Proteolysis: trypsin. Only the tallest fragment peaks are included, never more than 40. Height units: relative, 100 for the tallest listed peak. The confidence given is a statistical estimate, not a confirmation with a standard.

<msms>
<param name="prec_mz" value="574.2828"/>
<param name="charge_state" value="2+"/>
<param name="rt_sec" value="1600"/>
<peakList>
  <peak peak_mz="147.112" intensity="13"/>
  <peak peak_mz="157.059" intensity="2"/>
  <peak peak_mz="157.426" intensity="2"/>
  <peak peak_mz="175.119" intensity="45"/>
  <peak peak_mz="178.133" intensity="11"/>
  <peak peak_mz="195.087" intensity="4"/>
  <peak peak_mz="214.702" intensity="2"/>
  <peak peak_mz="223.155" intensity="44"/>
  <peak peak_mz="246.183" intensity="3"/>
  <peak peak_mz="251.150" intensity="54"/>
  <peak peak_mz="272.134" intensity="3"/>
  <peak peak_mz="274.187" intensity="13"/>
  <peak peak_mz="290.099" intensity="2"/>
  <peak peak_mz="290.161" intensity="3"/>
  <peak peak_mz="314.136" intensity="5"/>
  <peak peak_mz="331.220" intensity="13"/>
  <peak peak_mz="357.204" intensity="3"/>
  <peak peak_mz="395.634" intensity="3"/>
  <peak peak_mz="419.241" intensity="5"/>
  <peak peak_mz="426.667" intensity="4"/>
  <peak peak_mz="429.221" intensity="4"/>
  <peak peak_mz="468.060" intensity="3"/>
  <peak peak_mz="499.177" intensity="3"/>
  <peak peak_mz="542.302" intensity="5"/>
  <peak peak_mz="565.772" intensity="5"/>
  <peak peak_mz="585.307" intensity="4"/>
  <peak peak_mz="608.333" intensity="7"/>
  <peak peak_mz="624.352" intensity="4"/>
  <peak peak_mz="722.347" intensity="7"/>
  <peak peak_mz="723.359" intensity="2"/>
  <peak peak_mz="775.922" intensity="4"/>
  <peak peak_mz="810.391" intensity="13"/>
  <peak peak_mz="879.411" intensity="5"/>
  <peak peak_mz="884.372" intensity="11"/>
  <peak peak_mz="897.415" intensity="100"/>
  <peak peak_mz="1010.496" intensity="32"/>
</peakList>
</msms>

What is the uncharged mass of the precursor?
Mass (neutral) 1146.551 Da, computed as (m/z − 1.00728) × 2.

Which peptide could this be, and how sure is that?
HLSSDSTSSVK
Chance of being right: 99%

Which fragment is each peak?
{"147.112": "y1 +K", "246.183": "y2 +V", "608.333": "y6", "723.359": "y7 +D", "810.391": "y8 +S", "897.415": "y9 +S", "1010.496": "y10 +L", "251.150": "b2 +HL", "314.136": "b6²⁺", "879.411": "y9-H2O", "884.372": "b9-H2O", "223.155": "a2", "565.772": "parent-NH3²⁺", "290.099": "SSD internal"}

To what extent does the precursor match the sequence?
The calculated m/z equals 574.2831; accordingly, the error equals -0.6 ppm.

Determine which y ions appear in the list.
y1, y2, y6, y7, y8, y9 and y10.

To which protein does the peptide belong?
Eukaryotic translation initiation factor 4G (EIF4G, Q76E23), residues 491 to 501; number of other genes with the same peptide: 3.